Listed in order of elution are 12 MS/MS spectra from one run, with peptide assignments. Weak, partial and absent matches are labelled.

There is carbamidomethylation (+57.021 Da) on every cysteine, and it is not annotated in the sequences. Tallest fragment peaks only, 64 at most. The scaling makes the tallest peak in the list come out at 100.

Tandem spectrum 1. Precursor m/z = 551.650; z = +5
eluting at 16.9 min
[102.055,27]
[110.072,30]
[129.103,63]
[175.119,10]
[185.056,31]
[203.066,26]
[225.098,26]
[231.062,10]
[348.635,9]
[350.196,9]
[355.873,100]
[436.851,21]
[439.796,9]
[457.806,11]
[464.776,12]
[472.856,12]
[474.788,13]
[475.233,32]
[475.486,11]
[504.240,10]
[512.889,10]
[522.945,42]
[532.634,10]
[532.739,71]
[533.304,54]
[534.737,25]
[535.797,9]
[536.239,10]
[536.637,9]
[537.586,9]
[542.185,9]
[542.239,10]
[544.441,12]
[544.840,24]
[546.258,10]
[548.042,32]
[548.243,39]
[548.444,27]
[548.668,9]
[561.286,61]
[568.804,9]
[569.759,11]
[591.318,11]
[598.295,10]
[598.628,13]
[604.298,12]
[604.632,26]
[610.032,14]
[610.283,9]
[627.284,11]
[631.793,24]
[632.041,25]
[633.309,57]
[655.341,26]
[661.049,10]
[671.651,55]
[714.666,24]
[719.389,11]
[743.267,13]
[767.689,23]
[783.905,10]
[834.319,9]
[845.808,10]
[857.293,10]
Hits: {"DDSHSAEDSEDEKEDHKNVRQQR": "highly likely"}
Organism: Homo sapiens
Peak assignments:
m/z 102.055: immonium E
m/z 110.072: immonium H
m/z 175.119: y1
m/z 203.066: a2
m/z 225.098: internal SH
m/z 231.062: b2
m/z 355.873: y8^3
m/z 464.776: y7^2
m/z 522.945: y12^3
m/z 533.304: y8^2
m/z 542.185: b5
m/z 548.042: precursor-H2O^5
m/z 548.243: precursor-NH3^5
m/z 548.444: precursor-NH3^5 isotope
m/z 561.286: y13^3
m/z 604.298: y14^3
m/z 633.309: y15^3
m/z 655.341: y10^2
m/z 671.651: y16^3
m/z 714.666: y17^3
m/z 719.389: y11^2
m/z 783.905: y12^2
m/z 857.293: b8

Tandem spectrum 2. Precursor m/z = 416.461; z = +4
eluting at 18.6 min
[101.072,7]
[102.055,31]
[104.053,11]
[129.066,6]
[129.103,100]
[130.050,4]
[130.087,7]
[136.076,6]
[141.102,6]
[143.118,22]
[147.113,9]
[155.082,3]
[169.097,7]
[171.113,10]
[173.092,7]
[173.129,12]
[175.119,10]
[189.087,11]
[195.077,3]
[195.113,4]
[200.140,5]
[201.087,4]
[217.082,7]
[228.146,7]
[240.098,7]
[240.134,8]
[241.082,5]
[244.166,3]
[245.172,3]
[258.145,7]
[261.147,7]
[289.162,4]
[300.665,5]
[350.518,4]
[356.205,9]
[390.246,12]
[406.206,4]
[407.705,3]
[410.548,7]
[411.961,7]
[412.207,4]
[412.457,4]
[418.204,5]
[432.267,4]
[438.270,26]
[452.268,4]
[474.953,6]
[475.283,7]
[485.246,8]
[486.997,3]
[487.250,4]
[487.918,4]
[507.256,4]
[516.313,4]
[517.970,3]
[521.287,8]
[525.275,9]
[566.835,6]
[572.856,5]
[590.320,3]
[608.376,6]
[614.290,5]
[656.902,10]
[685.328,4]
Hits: {"RAQEEAKEAEMSRK": "almost certain"}
Organism: Homo sapiens
Peak assignments:
m/z 101.072: immonium Q
m/z 102.055: immonium E
m/z 104.053: immonium M
m/z 129.103: y1-H2O
m/z 130.087: y1-NH3
m/z 147.113: y1
m/z 228.146: b2
m/z 261.147: y4^2
m/z 350.518: y9^3
m/z 356.205: b3
m/z 390.246: y3
m/z 411.961: precursor-H2O^4
m/z 412.207: precursor-NH3^4
m/z 412.457: precursor-NH3^4 isotope
m/z 485.246: b4
m/z 507.256: b9^2
m/z 521.287: y4
m/z 525.275: y9^2
m/z 614.290: b5
m/z 685.328: b6

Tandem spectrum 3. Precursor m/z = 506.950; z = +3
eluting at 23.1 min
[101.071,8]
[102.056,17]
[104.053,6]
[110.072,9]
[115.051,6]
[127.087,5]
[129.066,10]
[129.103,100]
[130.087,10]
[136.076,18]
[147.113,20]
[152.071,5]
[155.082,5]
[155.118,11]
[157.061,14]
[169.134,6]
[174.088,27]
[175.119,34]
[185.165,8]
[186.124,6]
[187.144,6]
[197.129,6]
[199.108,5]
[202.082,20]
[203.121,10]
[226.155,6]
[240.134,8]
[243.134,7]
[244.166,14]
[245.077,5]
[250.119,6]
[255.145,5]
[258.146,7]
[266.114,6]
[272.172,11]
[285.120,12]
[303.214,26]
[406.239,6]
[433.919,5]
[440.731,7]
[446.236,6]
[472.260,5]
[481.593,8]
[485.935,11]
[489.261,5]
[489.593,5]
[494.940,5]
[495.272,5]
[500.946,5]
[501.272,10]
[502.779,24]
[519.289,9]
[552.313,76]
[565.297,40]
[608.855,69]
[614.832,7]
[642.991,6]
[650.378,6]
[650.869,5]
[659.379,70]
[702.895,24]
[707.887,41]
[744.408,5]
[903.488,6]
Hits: {"NSTIVLRTDSEKR": "highly likely"}
Organism: Homo sapiens
Peak assignments:
m/z 102.056: immonium E
m/z 174.088: a2
m/z 175.119: y1
m/z 202.082: b2
m/z 240.134: internal EK-H2O
m/z 258.146: internal EK
m/z 285.120: b3-H2O
m/z 303.214: y2
m/z 406.239: y10^3
m/z 446.236: y7^2
m/z 500.946: precursor-H2O^3
m/z 501.272: precursor-NH3^3
m/z 502.779: y8^2
m/z 519.289: y4
m/z 552.313: y9^2
m/z 608.855: y10^2
m/z 650.378: y11-H2O^2
m/z 650.869: y11-NH3^2
m/z 659.379: y11^2
m/z 702.895: y12^2

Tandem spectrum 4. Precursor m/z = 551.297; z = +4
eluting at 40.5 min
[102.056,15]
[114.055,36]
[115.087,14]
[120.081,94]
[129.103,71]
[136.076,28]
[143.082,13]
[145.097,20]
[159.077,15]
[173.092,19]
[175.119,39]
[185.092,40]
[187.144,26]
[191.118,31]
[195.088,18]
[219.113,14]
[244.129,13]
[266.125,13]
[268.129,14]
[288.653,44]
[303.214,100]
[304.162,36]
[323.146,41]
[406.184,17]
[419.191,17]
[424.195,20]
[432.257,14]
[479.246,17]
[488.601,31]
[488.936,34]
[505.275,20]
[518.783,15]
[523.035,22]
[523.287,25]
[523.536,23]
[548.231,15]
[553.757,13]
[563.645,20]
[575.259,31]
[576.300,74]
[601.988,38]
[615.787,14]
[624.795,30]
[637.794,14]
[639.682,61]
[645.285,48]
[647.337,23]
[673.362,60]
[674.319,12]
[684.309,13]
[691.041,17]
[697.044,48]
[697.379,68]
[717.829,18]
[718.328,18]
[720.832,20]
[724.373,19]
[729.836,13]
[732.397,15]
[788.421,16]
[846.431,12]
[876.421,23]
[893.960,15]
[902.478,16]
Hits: {"(ac)-AATLDLKSKEEKDAELDKR": "almost certain"}
Organism: Homo sapiens
Peak assignments:
m/z 102.056: immonium E
m/z 114.055: b1
m/z 175.119: y1
m/z 185.092: b2
m/z 268.129: b3-H2O
m/z 303.214: y2
m/z 505.275: y17^4
m/z 523.035: y18^4
m/z 523.287: y18^4 isotope
m/z 523.536: y18^4 2nd isotope
m/z 563.645: y14^3
m/z 601.988: y15^3
m/z 639.682: y16^3
m/z 673.362: y17^3
m/z 697.044: y18^3
m/z 697.379: y18^3 isotope
m/z 724.373: y12^2
m/z 788.421: y13^2
m/z 846.431: y7
m/z 893.960: y15-NH3^2
m/z 902.478: y15^2

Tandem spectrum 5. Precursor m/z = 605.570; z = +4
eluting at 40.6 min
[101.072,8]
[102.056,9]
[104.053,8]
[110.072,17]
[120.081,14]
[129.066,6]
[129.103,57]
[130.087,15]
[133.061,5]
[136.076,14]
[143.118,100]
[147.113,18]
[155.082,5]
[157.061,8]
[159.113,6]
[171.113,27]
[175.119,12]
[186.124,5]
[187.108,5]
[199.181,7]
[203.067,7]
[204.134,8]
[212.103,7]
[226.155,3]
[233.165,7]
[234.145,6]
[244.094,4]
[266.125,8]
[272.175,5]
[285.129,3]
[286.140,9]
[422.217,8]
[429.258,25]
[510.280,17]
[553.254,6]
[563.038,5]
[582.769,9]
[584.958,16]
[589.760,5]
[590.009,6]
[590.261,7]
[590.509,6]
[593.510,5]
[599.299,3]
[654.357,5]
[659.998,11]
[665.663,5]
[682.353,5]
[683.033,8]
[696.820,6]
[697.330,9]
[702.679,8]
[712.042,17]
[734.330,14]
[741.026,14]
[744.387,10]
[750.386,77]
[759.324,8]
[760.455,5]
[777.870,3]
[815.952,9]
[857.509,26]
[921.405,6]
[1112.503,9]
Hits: {"GIDSSYRPSQKDVEPPKISSTK": "highly likely"}
Organism: Homo sapiens
Peak assignments:
m/z 101.072: immonium Q
m/z 102.056: immonium E
m/z 129.103: y1-H2O
m/z 130.087: y1-NH3
m/z 136.076: immonium Y
m/z 143.118: a2
m/z 147.113: y1
m/z 171.113: b2
m/z 203.067: internal DS
m/z 226.155: internal PK
m/z 286.140: b3
m/z 429.258: y8^2
m/z 563.038: y20^4
m/z 683.033: y18^3
m/z 712.042: y19^3
m/z 750.386: y20^3
m/z 760.455: y7
m/z 857.509: y8

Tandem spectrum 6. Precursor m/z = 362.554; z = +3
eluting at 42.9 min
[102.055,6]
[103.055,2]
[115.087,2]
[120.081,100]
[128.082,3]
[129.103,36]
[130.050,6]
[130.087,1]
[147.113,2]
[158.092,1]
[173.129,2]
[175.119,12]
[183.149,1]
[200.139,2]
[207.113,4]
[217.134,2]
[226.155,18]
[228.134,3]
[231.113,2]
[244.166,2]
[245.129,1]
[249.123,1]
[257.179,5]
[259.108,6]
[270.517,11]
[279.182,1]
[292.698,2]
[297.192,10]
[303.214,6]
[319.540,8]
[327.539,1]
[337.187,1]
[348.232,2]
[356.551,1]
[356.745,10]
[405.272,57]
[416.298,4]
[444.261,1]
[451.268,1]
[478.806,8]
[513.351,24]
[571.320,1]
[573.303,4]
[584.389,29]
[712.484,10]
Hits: {"(ac)-SFPKAPLKR": "almost certain"}
Organism: Homo sapiens
Peak assignments:
m/z 102.055: a1
m/z 120.081: immonium F
m/z 130.050: b1
m/z 158.092: y1-NH3
m/z 175.119: y1
m/z 200.139: y3-NH3^2
m/z 217.134: internal FP-CO
m/z 226.155: internal PK
m/z 245.129: internal FP
m/z 249.123: a2
m/z 257.179: y4^2
m/z 259.108: b2-H2O
m/z 270.517: y7^3
m/z 292.698: y5^2
m/z 297.192: internal PKA
m/z 303.214: y2
m/z 319.540: y8^3
m/z 348.232: y6-NH3^2
m/z 356.551: precursor-H2O^3
m/z 356.745: y6^2
m/z 405.272: y7^2
m/z 416.298: y3
m/z 444.261: internal FPKA
m/z 478.806: y8^2
m/z 513.351: y4
m/z 573.303: b5
m/z 584.389: y5
m/z 712.484: y6

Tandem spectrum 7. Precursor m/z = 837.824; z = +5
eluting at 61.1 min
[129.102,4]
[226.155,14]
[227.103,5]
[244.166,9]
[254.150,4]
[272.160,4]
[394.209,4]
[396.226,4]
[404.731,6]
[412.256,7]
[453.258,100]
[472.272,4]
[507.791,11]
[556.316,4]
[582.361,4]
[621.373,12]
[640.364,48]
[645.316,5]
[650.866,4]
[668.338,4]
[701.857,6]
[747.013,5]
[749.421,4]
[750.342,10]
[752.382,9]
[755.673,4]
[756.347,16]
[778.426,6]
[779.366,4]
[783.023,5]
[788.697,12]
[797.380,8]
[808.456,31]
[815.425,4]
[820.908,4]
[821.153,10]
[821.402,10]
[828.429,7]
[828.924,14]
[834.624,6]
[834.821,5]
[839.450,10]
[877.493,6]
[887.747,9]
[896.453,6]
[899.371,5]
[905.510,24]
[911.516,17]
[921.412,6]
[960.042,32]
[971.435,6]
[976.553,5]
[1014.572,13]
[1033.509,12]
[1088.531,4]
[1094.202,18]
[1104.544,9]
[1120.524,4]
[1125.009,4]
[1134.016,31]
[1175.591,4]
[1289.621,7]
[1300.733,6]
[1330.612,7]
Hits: {"DGTGWASKQEQHEEEKTPEVPPAQPKPGVAAPPEVAPAPK": "highly likely"}
Organism: Homo sapiens
Peak assignments:
m/z 129.102: y1-H2O
m/z 226.155: y2-H2O
m/z 227.103: internal PE
m/z 244.166: y2
m/z 254.150: internal PGV
m/z 394.209: internal PPAQ
m/z 396.226: internal PGVAA
m/z 404.731: y8^2
m/z 412.256: y4
m/z 453.258: y9^2
m/z 582.361: y6
m/z 640.364: y20^3
m/z 650.866: y14^2
m/z 756.347: b20^3
m/z 788.697: b21^3
m/z 808.456: y8
m/z 905.510: y9
m/z 911.516: y19^2
m/z 960.042: y20^2
m/z 971.435: b17^2
m/z 976.553: y10
m/z 1094.202: b31^3
m/z 1125.009: b20-H2O^2
m/z 1134.016: b20^2
m/z 1300.733: y14
m/z 1330.612: b24^2

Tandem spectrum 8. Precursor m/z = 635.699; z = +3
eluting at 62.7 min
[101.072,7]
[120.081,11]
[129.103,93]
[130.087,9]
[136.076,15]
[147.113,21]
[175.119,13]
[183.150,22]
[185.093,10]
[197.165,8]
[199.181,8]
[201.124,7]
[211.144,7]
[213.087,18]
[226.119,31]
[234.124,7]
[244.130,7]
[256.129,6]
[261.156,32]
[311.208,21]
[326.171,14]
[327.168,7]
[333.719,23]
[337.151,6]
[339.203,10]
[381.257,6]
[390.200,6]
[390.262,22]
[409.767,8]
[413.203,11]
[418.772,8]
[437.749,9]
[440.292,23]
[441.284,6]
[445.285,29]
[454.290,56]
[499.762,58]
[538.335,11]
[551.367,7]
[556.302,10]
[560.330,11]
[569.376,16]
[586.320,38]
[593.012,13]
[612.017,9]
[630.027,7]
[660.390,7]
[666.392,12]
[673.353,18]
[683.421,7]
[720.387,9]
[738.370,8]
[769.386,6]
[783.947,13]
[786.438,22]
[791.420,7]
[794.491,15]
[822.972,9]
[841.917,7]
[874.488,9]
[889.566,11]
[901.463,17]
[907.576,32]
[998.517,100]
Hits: {"AGPIKAQKLPDLSPVENK": "almost certain"}
Organism: Homo sapiens
Peak assignments:
m/z 101.072: a2
m/z 129.103: y1-H2O
m/z 130.087: y1-NH3
m/z 147.113: y1
m/z 183.150: internal PI-CO
m/z 185.093: internal SP
m/z 201.124: internal LS
m/z 211.144: internal PI
m/z 213.087: internal PD
m/z 226.119: b3
m/z 244.130: y2-NH3
m/z 261.156: y2
m/z 311.208: a4
m/z 326.171: internal LPD
m/z 339.203: b4
m/z 390.200: y3
m/z 413.203: internal PDLS
m/z 441.284: internal IKAQ
m/z 445.285: b9-H2O^2
m/z 454.290: b9^2
m/z 499.762: y9^2
m/z 538.335: b6
m/z 556.302: y10^2
m/z 560.330: b11^2
m/z 586.320: y5
m/z 593.012: y16^3
m/z 612.017: y17^3
m/z 630.027: precursor-NH3^3
m/z 660.390: b13^2
m/z 666.392: b7
m/z 673.353: y6
m/z 783.947: y14^2
m/z 786.438: y7
m/z 794.491: b8
m/z 822.972: b16^2
m/z 889.566: b9-H2O
m/z 901.463: y8
m/z 907.576: b9
m/z 998.517: y9

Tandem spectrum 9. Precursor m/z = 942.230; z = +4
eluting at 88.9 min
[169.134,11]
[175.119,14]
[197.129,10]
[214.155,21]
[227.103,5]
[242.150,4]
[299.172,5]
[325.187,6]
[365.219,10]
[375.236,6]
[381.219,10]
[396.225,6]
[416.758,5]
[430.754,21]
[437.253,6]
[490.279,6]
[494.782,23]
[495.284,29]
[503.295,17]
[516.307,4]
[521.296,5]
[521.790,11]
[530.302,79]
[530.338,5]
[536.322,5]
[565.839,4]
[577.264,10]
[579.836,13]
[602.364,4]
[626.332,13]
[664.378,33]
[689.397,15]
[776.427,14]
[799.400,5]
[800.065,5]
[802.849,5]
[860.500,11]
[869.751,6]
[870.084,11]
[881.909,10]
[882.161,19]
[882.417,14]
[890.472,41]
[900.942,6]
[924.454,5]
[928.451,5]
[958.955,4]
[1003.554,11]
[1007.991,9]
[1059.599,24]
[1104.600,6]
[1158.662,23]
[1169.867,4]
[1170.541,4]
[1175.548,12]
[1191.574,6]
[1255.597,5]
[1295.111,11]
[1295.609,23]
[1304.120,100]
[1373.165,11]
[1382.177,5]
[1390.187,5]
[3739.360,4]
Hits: {"TVHVVQPVQAVPEGEAARTSTMQDETLNSSVQSIR as its M+1 isotope": "highly likely"}
Organism: Homo sapiens
Peak assignments:
m/z 169.134: internal PV-CO
m/z 175.119: y1
m/z 197.129: internal PV
m/z 227.103: internal PE
m/z 299.172: internal VQA
m/z 325.187: internal VQP
m/z 375.236: y3
m/z 381.219: b7^2
m/z 396.225: internal PVQA
m/z 430.754: b8^2
m/z 437.253: b4
m/z 494.782: b9^2
m/z 495.284: b9^2 isotope
m/z 503.295: y4
m/z 521.296: b10-H2O^2
m/z 521.790: b10-NH3^2
m/z 530.302: b10^2
m/z 536.322: b5
m/z 579.836: b11^2
m/z 602.364: y5
m/z 664.378: b6
m/z 689.397: y6
m/z 776.427: y7
m/z 860.500: b8
m/z 869.751: y24^3
m/z 870.084: y24^3 isotope
m/z 890.472: y8
m/z 1003.554: y9
m/z 1059.599: b10
m/z 1104.600: y10
m/z 1158.662: b11
m/z 1255.597: y23^2
m/z 1295.111: y24-H2O^2
m/z 1295.609: y24-NH3^2
m/z 1304.120: y24^2
m/z 1373.165: b26-NH3^2

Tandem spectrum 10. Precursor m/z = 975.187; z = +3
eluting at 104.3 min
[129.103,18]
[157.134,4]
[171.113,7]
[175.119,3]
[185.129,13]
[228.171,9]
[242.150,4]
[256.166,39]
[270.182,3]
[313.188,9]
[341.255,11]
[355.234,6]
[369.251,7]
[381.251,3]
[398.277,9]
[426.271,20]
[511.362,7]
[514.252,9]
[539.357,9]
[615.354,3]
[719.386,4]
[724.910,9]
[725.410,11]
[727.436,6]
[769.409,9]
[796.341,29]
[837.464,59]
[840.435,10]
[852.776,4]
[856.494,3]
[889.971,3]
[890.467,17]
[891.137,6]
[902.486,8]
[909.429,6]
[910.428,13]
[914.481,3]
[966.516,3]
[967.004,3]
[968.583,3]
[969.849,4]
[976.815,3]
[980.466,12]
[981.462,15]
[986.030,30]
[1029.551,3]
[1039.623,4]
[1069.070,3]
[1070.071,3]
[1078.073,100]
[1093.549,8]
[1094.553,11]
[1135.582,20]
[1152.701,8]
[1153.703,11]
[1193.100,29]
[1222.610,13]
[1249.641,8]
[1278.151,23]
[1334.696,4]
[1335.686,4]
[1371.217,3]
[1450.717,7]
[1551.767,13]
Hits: {"LAALGLDDPSPAEPGAPALRAPAAAAQGQAR": "highly likely"}
Organism: Homo sapiens
Peak assignments:
m/z 157.134: a2
m/z 175.119: y1
m/z 185.129: b2
m/z 228.171: a3
m/z 242.150: internal ALG
m/z 256.166: b3
m/z 313.188: internal AALG
m/z 341.255: a4
m/z 355.234: internal ALGL
m/z 369.251: b4
m/z 426.271: b5
m/z 511.362: a6
m/z 539.357: b6
m/z 724.910: y15^2
m/z 725.410: y15^2 isotope
m/z 769.409: b8
m/z 837.464: y18^2
m/z 986.030: y21^2
m/z 1029.551: y22^2
m/z 1069.070: y23-H2O^2
m/z 1078.073: y23^2
m/z 1135.582: y24^2
m/z 1193.100: y25^2
m/z 1249.641: y26^2
m/z 1278.151: y27^2
m/z 1334.696: y28^2
Likely co-fragmented peptide: AVVKTDIQIALPSGCYGR, charge 2, m/z 974.52; its peaks: b2 171.113, b3 270.182, b4 398.277, b7 727.436, y7 796.341, y8 909.429, b9 968.583, y9 980.466, b10 1039.623, y10 1093.549, b11 1152.701

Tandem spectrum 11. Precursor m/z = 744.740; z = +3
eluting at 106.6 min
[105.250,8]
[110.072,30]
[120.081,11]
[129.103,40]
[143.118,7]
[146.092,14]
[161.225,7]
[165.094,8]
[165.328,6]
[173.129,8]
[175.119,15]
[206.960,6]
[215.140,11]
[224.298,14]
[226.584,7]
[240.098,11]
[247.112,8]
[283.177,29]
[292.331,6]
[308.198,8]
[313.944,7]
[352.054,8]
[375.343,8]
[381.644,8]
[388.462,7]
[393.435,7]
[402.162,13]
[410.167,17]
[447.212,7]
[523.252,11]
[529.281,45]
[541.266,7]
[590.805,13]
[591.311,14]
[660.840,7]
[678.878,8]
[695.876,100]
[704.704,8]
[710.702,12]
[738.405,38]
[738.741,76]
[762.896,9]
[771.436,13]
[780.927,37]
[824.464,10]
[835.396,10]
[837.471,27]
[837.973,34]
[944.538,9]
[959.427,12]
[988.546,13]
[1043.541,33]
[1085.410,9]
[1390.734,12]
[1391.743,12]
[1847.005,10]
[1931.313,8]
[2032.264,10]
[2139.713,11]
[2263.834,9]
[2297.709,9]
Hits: {"Q(deam)QSTLIAVPLHGQSPLVTGER": "about even", "QQ(deam)STLIAVPLHGQSPLVTGER": "less likely", "QQSTLIAVPLHGQSPLVTGER as its M+1 isotope": "less likely"}
Organism: Homo sapiens
Peak assignments (top candidate):
m/z 110.072: immonium H
m/z 175.119: y1
m/z 215.140: internal TL
m/z 240.098: b2-H2O
m/z 541.266: b5-H2O
m/z 590.805: y11^2
m/z 591.311: y11^2 isotope
m/z 695.876: y13^2
m/z 738.741: precursor-H2O^3
m/z 771.436: y7
m/z 780.927: y15^2
m/z 837.471: y16^2
m/z 837.973: y16^2 isotope
m/z 944.538: y18^2
m/z 1043.541: y10
m/z 1390.734: y13
m/z 1391.743: y13 isotope

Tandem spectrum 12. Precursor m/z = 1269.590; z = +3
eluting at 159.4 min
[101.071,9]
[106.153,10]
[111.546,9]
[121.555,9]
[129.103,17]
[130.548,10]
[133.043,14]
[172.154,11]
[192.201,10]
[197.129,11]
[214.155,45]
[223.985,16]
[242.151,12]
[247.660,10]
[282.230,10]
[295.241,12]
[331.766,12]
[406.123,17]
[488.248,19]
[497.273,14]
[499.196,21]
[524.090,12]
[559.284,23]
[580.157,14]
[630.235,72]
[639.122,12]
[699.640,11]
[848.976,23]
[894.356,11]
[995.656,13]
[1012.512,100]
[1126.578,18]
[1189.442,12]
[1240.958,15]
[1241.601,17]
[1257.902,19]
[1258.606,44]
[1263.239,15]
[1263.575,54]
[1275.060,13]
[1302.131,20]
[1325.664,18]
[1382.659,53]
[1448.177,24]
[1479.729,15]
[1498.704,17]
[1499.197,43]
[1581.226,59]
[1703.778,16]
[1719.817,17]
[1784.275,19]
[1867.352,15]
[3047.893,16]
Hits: {"QICNMYTMYSMMNVGQTAEKVEALPEQVAPESR as its M+1 isotope": "highly likely", "QICN(deam)MYTMYSMMNVGQTAEKVEALPEQVAPESR": "less likely"}
The extra dalton could be deamidation or an isotope peak.
Organism: Homo sapiens
Peak assignments (top candidate):
m/z 101.071: a1
m/z 133.043: immonium C(cam)
m/z 214.155: a2
m/z 242.151: b2
m/z 406.123: internal CNM
m/z 488.248: y4
m/z 499.196: b4-NH3
m/z 559.284: y5
m/z 630.235: b5-NH3
m/z 894.356: b7-NH3
m/z 1012.512: y9
m/z 1126.578: y21^2
m/z 1263.239: precursor-H2O^3
m/z 1263.575: precursor-NH3^3
m/z 1325.664: y12
m/z 1382.659: y25^2
m/z 1448.177: y26^2
m/z 1498.704: y27^2
m/z 1499.197: y27^2 isotope

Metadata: Organism(s): Homo sapiens. Recorded for this sample: strain: K562; material: cytoplasmic fraction; extract: total protein; method: nanoLC-MS/MS Q Exactive Plus, data-dependent. Digestion: trypsin. The data were collected using HCD fragmentation.